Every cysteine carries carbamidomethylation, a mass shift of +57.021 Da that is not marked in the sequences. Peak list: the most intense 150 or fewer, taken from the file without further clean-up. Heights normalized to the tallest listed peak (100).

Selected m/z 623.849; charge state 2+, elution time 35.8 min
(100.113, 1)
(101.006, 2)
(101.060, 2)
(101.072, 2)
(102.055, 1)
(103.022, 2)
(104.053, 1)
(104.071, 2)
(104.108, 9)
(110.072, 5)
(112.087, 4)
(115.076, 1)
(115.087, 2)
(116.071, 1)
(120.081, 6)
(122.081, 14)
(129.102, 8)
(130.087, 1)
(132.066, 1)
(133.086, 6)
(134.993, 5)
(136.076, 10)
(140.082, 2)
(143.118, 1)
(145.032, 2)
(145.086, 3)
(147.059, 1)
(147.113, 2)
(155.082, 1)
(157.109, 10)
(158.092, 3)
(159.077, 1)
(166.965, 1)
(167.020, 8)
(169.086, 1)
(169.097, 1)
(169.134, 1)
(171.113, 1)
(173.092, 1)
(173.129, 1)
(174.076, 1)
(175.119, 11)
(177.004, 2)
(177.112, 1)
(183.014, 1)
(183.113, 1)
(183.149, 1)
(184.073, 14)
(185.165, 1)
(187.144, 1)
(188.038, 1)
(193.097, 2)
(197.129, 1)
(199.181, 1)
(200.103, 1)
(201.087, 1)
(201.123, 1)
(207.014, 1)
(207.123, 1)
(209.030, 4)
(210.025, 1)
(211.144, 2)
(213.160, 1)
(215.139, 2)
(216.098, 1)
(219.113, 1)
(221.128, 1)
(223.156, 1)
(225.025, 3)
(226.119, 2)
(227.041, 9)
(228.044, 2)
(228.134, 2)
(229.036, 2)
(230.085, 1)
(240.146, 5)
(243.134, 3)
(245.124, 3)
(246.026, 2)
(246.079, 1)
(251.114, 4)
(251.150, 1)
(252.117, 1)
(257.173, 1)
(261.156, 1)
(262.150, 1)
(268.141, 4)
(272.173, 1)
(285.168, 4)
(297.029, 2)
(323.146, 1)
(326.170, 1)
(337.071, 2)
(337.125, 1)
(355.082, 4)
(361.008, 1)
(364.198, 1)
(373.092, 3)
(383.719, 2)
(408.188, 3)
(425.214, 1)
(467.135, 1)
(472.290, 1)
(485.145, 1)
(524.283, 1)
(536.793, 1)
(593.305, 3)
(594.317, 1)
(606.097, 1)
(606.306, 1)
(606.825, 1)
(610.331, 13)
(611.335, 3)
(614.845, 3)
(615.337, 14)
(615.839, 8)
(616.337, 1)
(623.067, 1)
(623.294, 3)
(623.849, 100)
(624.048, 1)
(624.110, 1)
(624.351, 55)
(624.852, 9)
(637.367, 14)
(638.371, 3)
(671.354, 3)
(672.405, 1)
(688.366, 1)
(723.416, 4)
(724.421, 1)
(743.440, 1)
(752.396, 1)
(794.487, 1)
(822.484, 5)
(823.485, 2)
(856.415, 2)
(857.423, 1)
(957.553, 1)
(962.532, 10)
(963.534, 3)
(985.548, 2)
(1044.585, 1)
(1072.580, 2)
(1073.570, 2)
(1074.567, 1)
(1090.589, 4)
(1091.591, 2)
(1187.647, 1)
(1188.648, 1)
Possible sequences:
1. RQPLDLVYSR	99%
PTMs: none; Chemical formula: C55H91N17O16; Share of listed intensity explained: 59%; Bond coverage: 8 of 9; Precursor neutral mass: 1245.683 Da; Stretches of unproven order: P3-L4
Annotated peaks: y1 at 175.119 | y2 at 262.150 | y3 at 425.214 | y4 at 524.283 | y5 at 637.367 | y6 at 752.396 | y8 at 962.532 | y9 at 1090.589 | b2 at 285.168 | b5 at 610.331 | b6 at 723.416 | b7 at 822.484 | b8 at 985.548 | b9 at 1072.580 | b9²⁺ at 536.793 | y1-H2O at 157.109 | y1-NH3 at 158.092 | y2-NH3 at 245.124 | y3-NH3 at 408.188 | y9-NH3 at 1073.570 | b2-NH3 at 268.141 | b5-NH3 at 593.305 | a2 at 257.173 | a7 at 794.487 | a8 at 957.553 | a9 at 1044.585 | parent-H2O²⁺ at 614.845 | parent-NH3²⁺ at 615.337 | parent²⁺ at 623.849 | internal-PLD at 326.170 | immonium Q at 101.072 | immonium R-NH3 at 112.087 | immonium Y at 136.076 | b5+i at 611.335 | parent-NH3²⁺+i at 615.839 | parent-NH3²⁺+2i at 616.337 | parent²⁺+i at 624.351 | parent²⁺+2i at 624.852 | y5+i at 638.371 | b6+i at 724.421 | b7+i at 823.485 | y8+i at 963.534 | y9-NH3+i at 1074.567 | y9+i at 1091.591

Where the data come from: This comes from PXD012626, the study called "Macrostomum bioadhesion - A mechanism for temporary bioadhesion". The sample derives from Macrostomum lignano. Recorded for this sample: strain: DV1. Cleaved with trypsin. Instrument = Q Exactive; fragmentation = HCD.